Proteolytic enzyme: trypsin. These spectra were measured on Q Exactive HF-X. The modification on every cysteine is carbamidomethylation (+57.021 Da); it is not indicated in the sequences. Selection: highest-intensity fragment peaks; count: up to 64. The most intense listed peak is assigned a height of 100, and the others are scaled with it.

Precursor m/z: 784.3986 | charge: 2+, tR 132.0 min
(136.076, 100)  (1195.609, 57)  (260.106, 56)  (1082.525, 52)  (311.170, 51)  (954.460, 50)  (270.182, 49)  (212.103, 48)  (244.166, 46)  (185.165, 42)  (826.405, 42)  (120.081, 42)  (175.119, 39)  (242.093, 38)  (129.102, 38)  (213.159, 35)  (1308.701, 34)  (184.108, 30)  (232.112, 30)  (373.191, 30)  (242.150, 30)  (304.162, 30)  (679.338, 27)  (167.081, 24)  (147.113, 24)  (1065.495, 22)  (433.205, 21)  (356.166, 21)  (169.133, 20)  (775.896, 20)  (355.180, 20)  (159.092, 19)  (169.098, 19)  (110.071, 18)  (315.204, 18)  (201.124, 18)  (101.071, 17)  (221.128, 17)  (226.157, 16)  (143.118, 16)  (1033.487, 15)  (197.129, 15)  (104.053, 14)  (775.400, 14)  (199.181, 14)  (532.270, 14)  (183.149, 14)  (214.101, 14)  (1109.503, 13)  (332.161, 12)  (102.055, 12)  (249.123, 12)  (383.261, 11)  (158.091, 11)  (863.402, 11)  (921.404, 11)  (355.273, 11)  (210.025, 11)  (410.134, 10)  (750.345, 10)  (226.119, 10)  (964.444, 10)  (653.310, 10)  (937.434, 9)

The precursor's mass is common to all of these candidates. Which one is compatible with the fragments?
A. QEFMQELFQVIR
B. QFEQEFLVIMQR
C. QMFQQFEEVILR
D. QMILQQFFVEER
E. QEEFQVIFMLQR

Choice D, QMILQQFFVEER. Matched b and y ion counts: 1 for A, 1 for B, 3 for C, 12 for D and 1 for E.

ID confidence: 99%
What each peak is:
- 101.07: a1
- 102.06: Imm-E
- 104.05: Imm-M
- 120.08: Imm-F
- 158.09: y1-17
- 175.12: y1
- 232.11: a2
- 242.09: b2-18
- 242.15: LQ internal
- 260.11: b2
- 304.16: y2
- 355.18: b3-18
- 356.17: b3-17
- 373.19: b3
- 433.21: y3
- 532.27: y4
- 679.34: y5
- 775.40: prec-18^2
- 775.90: prec-17^2
- 826.41: y6
- 937.43: y7-17
- 954.46: y7
- 1065.50: y8-17
- 1082.53: y8
- 1195.61: y9
- 1308.70: y10